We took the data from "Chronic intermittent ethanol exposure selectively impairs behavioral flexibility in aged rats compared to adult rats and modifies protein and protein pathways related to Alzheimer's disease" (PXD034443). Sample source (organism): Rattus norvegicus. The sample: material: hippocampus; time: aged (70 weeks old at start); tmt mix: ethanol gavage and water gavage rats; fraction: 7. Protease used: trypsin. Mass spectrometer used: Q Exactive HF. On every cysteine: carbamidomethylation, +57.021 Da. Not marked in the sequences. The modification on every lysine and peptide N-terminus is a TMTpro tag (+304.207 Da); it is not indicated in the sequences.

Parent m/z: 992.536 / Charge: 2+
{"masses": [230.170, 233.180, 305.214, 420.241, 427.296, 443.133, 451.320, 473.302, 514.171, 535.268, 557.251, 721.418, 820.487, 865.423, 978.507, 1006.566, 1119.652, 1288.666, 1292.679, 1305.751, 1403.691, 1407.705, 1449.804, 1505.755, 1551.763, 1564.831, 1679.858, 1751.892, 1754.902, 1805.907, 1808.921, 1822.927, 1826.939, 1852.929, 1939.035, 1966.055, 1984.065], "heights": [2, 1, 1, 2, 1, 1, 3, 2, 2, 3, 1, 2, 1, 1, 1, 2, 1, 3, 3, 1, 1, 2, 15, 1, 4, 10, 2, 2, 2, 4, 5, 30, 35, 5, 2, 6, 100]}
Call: unidentified